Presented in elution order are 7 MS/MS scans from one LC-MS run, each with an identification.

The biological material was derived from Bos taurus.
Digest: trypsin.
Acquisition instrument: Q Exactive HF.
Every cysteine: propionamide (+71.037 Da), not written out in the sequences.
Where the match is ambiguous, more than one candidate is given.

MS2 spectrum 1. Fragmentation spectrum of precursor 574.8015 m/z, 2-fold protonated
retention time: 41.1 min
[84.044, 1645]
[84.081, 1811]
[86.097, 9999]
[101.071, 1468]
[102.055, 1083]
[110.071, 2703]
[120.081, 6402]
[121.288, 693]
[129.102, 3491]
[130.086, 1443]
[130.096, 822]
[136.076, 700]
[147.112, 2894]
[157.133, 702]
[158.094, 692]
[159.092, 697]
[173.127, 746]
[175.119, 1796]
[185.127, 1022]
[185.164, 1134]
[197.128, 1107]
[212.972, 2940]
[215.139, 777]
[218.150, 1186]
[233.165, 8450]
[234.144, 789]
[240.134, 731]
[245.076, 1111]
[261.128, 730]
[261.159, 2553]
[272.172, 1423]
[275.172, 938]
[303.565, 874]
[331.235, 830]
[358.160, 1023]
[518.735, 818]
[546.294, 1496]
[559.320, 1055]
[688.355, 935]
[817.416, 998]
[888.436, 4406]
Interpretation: FIAEEAAAAGAK 0.99
PTMs: none
Precursor error: +1.0 ppm
Share of listed intensity explained: 66%
Bond coverage: 7 of 11
Peak assignments: 147.112: y1, 218.150: y2, 275.172: y3, 559.320: y7, 688.355: y8, 817.416: y9, 888.436: y10, 261.159: b2, 129.102: y1-H2O, 130.086: y1-NH3, 233.165: a2, 157.133: internal IA-CO, 185.127: internal IA, 84.044: imm(E-H2O), 84.081: imm(K-NH3), 86.097: imm(L/I), 102.055: imm(E), 120.081: imm(F)

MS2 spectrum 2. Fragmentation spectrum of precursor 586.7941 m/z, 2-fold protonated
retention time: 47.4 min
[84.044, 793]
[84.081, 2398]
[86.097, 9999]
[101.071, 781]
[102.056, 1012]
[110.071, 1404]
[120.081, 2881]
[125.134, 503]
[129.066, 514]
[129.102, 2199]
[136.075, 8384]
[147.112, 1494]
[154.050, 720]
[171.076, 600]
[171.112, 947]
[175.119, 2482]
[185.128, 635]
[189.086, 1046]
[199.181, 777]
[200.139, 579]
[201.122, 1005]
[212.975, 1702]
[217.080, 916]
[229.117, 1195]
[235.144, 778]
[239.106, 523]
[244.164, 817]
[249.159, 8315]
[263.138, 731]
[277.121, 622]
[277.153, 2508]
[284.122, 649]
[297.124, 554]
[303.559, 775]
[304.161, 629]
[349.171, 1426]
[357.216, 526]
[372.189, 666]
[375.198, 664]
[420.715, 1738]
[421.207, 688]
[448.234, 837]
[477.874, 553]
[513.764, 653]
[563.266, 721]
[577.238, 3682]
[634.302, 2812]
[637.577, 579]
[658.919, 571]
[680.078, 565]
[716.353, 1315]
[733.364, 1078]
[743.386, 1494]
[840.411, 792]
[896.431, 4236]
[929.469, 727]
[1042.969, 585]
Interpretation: YIYVADVSDK 0.99
PTMs: none
Precursor error: -2.1 ppm
Share of listed intensity explained: 55%
Bond coverage: 7 of 9
Peak assignments: 147.112: y1, 349.171: y3, 448.234: y4, 563.266: y5, 634.302: y6, 733.364: y7, 896.431: y8, 277.153: b2, 129.102: y1-H2O, 249.159: a2, 171.112: internal VA, 235.144: internal YV-CO, 263.138: internal YV, 84.081: imm(K-NH3), 86.097: imm(L/I), 136.075: imm(Y)

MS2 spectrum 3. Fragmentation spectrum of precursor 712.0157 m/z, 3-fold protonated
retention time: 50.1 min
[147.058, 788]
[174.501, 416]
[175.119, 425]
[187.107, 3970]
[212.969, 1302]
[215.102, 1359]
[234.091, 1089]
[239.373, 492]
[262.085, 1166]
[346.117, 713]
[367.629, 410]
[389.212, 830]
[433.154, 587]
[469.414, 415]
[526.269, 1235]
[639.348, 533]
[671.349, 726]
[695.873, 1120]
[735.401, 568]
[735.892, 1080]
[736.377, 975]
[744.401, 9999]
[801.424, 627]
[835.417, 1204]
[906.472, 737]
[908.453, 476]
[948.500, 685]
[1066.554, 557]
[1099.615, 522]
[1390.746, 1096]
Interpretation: DVSCGNPPQVENAIIHNQK 0.90
PTMs: only the fixed ones
Precursor error: -1.0 ppm
Share of listed intensity explained: 73%
Bond coverage: 8 of 18
Peak assignments: 389.212: y3, 526.269: y4, 639.348: y5, 1066.554: y9, 1390.746: y12, 695.873: y12++, 744.401: y13++, 801.424: y14++, 215.102: b2, 735.401: y6-NH3, 735.892: y13-NH3++, 908.453: y16-NH3++, 187.107: a2, 234.091: internal SC-CO, 262.085: internal SC, 346.117: internal CGN

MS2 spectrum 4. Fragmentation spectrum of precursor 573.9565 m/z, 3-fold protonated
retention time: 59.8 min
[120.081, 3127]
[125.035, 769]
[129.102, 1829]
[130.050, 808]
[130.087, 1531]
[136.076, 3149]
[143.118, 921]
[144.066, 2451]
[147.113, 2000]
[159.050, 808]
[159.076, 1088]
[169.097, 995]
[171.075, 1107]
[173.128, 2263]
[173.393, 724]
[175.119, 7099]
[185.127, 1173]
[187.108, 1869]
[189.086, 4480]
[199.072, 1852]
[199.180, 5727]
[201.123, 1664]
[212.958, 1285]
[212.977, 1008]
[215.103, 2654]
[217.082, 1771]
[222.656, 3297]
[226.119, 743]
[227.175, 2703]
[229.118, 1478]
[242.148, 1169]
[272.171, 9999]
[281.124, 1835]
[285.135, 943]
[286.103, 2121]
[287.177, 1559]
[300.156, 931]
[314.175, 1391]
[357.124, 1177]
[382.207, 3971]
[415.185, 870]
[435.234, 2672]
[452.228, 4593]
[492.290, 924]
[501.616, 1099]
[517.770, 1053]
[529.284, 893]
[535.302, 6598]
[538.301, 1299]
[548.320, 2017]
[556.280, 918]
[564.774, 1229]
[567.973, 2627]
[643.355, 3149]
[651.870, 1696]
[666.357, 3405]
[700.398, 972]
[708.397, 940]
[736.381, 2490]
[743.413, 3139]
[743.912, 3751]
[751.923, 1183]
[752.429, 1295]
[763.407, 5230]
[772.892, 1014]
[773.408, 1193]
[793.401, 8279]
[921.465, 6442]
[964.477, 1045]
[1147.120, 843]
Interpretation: VDVEALENSPGATYVR 0.90
PTMs: none
Precursor error: +0.1 ppm
Share of listed intensity explained: 19%
Bond coverage: 7 of 15
Peak assignments: 175.119: y1, 538.301: y4, 666.357: y6, 763.407: y7, 382.207: y7++, 964.477: y9, 215.103: b2, 314.175: b3, 187.108: a2, 136.076: imm(Y)

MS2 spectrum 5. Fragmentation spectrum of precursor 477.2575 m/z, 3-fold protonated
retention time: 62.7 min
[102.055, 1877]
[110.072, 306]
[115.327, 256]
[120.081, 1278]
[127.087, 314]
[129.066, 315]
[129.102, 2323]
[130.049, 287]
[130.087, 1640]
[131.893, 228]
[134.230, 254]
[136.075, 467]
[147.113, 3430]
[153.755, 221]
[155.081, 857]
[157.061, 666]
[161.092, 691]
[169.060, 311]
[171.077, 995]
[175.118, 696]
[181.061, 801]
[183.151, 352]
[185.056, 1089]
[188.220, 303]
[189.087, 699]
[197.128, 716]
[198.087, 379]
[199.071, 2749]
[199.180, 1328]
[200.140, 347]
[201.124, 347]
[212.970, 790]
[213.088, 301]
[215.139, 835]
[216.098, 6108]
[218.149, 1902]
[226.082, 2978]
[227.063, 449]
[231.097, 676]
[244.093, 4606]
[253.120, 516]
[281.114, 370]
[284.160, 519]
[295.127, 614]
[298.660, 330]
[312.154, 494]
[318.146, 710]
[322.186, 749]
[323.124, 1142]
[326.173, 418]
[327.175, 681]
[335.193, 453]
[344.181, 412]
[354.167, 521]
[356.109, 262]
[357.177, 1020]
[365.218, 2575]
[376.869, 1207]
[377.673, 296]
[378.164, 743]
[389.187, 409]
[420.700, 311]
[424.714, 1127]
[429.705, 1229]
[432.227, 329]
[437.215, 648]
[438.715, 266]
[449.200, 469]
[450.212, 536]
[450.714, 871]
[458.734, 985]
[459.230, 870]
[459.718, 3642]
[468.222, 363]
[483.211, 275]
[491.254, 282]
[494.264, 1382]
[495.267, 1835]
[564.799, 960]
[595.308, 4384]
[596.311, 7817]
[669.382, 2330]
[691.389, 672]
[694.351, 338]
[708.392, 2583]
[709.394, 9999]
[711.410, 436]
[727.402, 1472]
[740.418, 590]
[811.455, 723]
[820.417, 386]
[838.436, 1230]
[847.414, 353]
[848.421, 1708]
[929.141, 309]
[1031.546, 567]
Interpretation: TSLPGYAAPHFIR 0.90
PTMs: none
Precursor error: -0.5 ppm
Share of listed intensity explained: 11%
Bond coverage: 7 of 12
Peak assignments: 175.118: y1, 669.382: y5, 335.193: y5++, 740.418: y6, 811.455: y7, 1031.546: y9, 564.799: y10++, 376.869: y10+++, 189.087: b2, 171.077: b2-H2O, 284.160: b3-H2O, 161.092: a2, 110.072: imm(H), 120.081: imm(F), 136.075: imm(Y)

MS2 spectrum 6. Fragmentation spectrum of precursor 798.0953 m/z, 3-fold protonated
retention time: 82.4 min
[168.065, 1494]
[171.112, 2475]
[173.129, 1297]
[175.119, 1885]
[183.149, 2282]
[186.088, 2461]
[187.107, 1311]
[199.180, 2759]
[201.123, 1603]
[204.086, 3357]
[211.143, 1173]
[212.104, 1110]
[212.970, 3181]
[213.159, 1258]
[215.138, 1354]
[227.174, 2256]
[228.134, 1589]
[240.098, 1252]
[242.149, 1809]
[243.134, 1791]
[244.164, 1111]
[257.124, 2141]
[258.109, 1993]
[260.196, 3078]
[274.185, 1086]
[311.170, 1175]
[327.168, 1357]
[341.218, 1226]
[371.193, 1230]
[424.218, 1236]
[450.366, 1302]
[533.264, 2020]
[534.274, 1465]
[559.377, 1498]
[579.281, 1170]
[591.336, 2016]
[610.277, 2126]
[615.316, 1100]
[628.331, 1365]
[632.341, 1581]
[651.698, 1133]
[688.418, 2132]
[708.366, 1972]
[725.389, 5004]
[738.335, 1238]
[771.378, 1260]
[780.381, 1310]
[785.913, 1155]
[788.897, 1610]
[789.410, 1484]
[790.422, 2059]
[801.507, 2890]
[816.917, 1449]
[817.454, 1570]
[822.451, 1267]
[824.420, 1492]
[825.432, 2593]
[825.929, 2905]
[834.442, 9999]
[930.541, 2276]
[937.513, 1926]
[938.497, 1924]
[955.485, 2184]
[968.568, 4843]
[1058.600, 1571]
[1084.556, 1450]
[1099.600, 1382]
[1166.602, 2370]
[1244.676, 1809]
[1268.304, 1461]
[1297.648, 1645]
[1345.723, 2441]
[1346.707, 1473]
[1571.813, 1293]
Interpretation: LLQQQNPPQTGEQELESLVLK 0.99
PTMs: none
Precursor error: -0.2 ppm
Share of listed intensity explained: 38%
Bond coverage: 12 of 20
Peak assignments: 260.196: y2, 559.377: y5, 688.418: y6, 801.507: y7, 930.541: y8, 1058.600: y9, 1244.676: y11, 1345.723: y12, 785.913: y14++, 834.442: y15++, 955.485: y17++, 227.174: b2, 725.389: b6, 822.451: b7, 825.432: y15-H2O++, 825.929: y15-NH3++, 708.366: b6-NH3, 199.180: a2, 371.193: internal QEL, 424.218: internal PPQT, 610.277: internal PPQTGE

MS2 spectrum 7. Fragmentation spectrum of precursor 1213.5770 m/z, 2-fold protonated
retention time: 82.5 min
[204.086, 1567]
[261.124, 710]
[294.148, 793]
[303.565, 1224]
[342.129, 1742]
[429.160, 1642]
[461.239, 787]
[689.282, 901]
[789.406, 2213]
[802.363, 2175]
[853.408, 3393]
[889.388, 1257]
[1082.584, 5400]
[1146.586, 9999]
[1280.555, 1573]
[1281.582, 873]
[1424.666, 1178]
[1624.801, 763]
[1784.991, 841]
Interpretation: SPEDPYLSIYDPPVPDFTVM(ox)K 0.90
PTMs: oxidation on M20
Precursor error: -0.2 ppm
Share of listed intensity explained: 83%
Bond coverage: 8 of 20
Peak assignments: 294.148: y2, 853.408: y7, 1146.586: y10, 1424.666: y12, 1624.801: y14, 429.160: b4, 689.282: b6, 802.363: b7, 889.388: b8, 1280.555: b11, 1082.584: y10-CH4SO, 261.124: internal PY, 342.129: internal PED, 461.239: internal PYLS